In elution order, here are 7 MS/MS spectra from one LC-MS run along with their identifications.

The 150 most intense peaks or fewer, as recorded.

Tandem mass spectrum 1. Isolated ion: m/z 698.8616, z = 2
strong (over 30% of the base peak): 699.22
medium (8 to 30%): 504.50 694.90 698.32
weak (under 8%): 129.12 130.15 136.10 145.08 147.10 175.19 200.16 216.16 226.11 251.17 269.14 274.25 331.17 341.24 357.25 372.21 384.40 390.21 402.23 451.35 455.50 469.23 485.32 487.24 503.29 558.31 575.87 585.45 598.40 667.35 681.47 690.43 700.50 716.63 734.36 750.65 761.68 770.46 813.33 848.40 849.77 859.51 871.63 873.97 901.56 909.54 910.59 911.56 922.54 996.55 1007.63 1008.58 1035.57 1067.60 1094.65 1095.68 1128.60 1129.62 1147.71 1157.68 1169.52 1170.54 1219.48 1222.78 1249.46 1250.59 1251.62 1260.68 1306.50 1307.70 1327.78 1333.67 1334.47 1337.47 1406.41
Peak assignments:
a2 147.10
b4-18 372.21
b4 390.21
b5-18 469.23
y11^2 504.50
y6 558.31
y10 910.59
y10+i 911.56
y11 1007.63
y11+i 1008.58
y12 1094.65
y12+i 1095.68
ID: SSQSPPLAAAGPSAR (99%)
Modifications: none
Mass error: -1.4 ppm
Explained intensity: 17%
Bonds covered: 4 of 14

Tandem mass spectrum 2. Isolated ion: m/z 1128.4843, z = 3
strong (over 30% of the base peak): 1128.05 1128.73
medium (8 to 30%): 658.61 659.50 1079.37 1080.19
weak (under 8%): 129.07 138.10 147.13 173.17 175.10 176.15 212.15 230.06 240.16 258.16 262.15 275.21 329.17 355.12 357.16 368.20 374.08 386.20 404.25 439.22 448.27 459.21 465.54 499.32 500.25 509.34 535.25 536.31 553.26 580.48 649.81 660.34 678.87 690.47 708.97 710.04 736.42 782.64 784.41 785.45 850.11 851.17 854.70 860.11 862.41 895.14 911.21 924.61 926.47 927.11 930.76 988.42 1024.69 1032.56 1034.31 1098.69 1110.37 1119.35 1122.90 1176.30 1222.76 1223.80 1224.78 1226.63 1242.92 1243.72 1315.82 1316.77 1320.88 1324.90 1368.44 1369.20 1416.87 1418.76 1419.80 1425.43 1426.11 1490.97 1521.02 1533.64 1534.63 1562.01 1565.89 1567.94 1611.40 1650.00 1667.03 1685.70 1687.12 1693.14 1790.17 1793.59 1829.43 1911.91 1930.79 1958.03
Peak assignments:
b3-18 258.16
y2 262.15
b4-18 386.20
b4 404.25
y4 448.27
b5 535.25
y10^2 553.26
y12^2 678.87
y6 690.47
b7 736.42
y17^2 924.61
y20^2 1098.69
precursor-18^3 1122.90
y23^2 1242.92
y24^2 1324.90
y25^2 1368.44
y26^2 1425.43
y27^2 1490.97
ID: SSTQMNSYSDSGYQEAGSFHNSQTVNKADSR (99%)
Modifications: none
Mass error: -2.4 ppm
Explained intensity: 10%
Bonds covered: 12 of 30

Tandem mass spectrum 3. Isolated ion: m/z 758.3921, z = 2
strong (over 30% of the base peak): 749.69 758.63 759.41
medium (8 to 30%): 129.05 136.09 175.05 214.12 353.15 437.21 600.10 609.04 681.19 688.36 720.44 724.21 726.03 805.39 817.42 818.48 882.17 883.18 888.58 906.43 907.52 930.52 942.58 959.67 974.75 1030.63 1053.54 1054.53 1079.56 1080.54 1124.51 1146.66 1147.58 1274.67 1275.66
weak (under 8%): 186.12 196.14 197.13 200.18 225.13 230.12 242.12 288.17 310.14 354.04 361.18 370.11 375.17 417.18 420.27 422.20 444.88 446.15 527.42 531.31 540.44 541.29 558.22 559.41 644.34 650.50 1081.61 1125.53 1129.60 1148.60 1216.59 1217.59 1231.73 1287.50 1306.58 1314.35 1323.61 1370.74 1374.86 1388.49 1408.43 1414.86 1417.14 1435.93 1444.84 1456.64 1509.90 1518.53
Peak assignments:
y1 175.05
a2 214.12
b2-17 225.13
b2 242.12
y2 288.17
b3-17 353.15
b3 370.11
a5 558.22
y6 688.36
precursor-18^2 749.69
y7 817.42
y8 930.52
b8 942.58
y10-17 1129.60
y10 1146.66
y10+i 1147.58
y11 1274.67
y11+i 1275.66
b12-18 1323.61
y12-17 1370.74
ID: QLQSEIENSAQLR (99%)
Modifications: none
Mass error: +0.5 ppm
Explained intensity: 23%
Bonds covered: 8 of 12

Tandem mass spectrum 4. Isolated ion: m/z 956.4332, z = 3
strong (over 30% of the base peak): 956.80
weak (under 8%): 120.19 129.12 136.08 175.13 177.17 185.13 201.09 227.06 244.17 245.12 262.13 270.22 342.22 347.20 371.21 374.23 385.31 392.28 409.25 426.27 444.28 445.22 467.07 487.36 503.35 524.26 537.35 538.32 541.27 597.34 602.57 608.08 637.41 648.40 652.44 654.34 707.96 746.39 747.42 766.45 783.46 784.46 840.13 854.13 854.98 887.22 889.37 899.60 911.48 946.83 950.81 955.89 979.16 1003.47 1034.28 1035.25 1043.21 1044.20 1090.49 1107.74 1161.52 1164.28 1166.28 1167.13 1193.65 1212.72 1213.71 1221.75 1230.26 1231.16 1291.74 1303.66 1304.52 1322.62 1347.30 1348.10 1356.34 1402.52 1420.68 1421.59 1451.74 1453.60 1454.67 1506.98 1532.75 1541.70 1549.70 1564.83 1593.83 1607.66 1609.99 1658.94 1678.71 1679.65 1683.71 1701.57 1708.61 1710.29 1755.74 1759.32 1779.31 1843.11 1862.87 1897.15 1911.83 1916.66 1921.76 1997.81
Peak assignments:
imm(F) 120.19
imm(Y) 136.08
y1 175.13
y2-18 244.17
y2-17 245.12
y2 262.13
b3 270.22
b4 426.27
b5-17 524.26
y4 537.35
y4+i 538.32
b5 541.27
b6-17 637.41
y5 652.44
b6 654.34
b12^2 707.96
b7-17 766.45
b7 783.46
b7+i 784.46
b14^2 854.13
y14^2 887.22
b15^2 889.37
b8 911.48
precursor-18^3 950.81
y16^2 979.16
y8 1003.47
y17-18^2 1034.28
y17^2 1043.21
y9 1090.49
y18^2 1107.74
y10 1161.52
y19^2 1164.28
b20^2 1166.28
y20-18^2 1212.72
y20^2 1221.75
b21^2 1230.26
b22^2 1303.66
b23^2 1347.30
y12 1453.60
y12+i 1454.67
ID: (pyro)-QASRDLEQPSYRYEASSYTDQFSR (99%)
Modifications: cyclisation to pyroglutamate on the N-terminus
Mass error: -0.6 ppm
Explained intensity: 16%
Bonds covered: 16 of 23

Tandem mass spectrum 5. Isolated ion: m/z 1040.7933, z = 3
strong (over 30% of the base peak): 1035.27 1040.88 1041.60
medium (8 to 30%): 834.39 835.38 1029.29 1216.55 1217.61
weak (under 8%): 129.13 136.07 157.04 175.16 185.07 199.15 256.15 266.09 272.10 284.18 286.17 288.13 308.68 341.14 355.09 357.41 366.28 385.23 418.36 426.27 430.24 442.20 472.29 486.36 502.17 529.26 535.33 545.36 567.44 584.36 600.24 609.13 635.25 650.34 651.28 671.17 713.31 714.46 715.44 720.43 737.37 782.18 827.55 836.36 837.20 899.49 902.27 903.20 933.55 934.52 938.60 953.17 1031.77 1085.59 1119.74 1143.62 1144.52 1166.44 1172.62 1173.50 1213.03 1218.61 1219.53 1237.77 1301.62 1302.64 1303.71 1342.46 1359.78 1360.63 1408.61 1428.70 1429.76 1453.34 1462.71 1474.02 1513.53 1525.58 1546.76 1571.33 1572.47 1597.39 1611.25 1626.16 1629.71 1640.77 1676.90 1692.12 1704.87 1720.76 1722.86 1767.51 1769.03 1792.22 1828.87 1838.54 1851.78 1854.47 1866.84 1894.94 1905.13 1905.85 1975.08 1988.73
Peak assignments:
b2 286.17
b7^2 357.41
y5-18 535.33
b6 584.36
y6 650.34
y6+i 651.28
b7 713.31
y7 737.37
y16^2 782.18
y8 834.39
y8+i 835.38
b8 899.49
y19-17^2 902.27
y9 933.55
b19^2 953.17
precursor-18^3 1035.27
b10 1085.59
y11 1119.74
b11 1172.62
y12 1216.55
y13-17 1302.64
y13-17+i 1303.71
ID: REGPGSEWSVSEGCPSVGCPSVVPSPCSSEK (90%)
Modifications: none
Mass error: -1.7 ppm
Explained intensity: 30%
Bonds covered: 13 of 30

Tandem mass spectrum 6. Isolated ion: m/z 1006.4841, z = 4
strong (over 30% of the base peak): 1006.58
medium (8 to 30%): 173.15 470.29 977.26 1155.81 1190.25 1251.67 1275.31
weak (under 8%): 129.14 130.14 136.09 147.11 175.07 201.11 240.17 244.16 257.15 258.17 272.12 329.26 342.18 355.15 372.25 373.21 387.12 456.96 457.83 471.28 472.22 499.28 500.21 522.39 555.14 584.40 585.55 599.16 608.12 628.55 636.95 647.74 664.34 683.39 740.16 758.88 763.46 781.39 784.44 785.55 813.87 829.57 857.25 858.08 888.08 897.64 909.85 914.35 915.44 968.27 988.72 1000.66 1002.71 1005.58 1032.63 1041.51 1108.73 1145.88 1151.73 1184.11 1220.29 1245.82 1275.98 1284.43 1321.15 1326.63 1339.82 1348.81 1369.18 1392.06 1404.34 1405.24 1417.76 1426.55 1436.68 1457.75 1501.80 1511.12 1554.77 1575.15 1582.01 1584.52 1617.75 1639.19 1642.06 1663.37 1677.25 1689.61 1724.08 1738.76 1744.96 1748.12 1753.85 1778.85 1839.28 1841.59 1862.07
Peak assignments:
y1-18 129.14
y1 147.11
a2 173.15
b2 201.11
a3 244.16
b3 272.12
b4 329.26
y6^2 342.18
y3-18 355.15
y3 373.21
y4 470.29
y4+i 471.28
y9^2 522.39
y5 584.40
y5+i 585.55
b12^2 664.34
y6 683.39
y7 784.44
y7+i 785.55
y21^3 813.87
y8 915.44
y17^2 977.26
y18^2 1041.51
y20^2 1155.81
y21^2 1220.29
b22-18^2 1245.82
y32^3 1251.67
y22-18^2 or y33^3 1275.31
y22^2 1284.43
y23-18^2 1339.82
y23^2 1348.81
y24^2 1405.24
ID: SLAGQDQEEQKLEQETQQPLRAVEDEQMTVNPPEK (99%)
Modifications: none
Mass error: -2.5 ppm
Explained intensity: 42%
Bonds covered: 18 of 34

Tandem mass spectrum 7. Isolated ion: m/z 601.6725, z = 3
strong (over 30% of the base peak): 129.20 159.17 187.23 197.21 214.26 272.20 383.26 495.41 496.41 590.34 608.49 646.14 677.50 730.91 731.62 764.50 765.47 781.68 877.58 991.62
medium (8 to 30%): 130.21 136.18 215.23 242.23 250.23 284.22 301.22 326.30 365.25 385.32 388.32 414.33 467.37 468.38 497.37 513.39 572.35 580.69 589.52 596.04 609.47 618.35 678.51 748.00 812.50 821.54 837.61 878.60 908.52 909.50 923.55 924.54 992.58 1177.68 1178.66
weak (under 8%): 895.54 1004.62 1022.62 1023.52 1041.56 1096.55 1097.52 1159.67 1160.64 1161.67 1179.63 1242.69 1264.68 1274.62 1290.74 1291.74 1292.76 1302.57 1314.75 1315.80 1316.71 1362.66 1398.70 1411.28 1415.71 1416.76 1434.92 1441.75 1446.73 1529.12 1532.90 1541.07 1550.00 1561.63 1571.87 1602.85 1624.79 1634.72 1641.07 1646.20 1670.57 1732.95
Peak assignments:
y1-18 129.20
imm(W) 159.17
a2 214.26
b2 242.23
b3-17 326.30
y3 388.32
b5-18 495.41
y9^2 496.41
b5 513.39
y5-18 572.35
y10^2 589.52
y5 590.34
precursor-18^3 596.04
b6-18 608.49
y11^2 646.14
y6 677.50
y6+i 678.51
y13^2 730.91
y7 764.50
y7+i 765.47
y14^2 781.68
b7 812.50
y8 877.58
y8+i 878.60
b8-18 908.52
b8-18+i 909.50
y9 991.62
y9+i 992.58
b9-17 1022.62
b9-17+i 1023.52
y10-18 1159.67
y10-17 1160.64
y10-17+i 1161.67
y10 1177.68
y10+i 1178.66
y11 1290.74
y11+i 1291.74
ID: QITGLLWNLSSSDKLK (99%)
Modifications: none
Mass error: +1.0 ppm
Explained intensity: 64%
Bonds covered: 10 of 15

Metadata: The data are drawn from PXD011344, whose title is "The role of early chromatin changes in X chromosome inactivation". Sample species: Mus musculus. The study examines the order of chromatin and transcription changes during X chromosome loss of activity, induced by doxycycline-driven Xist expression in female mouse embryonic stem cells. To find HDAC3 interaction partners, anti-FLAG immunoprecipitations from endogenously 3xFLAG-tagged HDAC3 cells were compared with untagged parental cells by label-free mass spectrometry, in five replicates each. The sample was digested using trypsin. The measurements used Orbitrap Fusion as the mass spectrometer and HCD for fragmentation. Fragment tolerance: 0.5 m/z.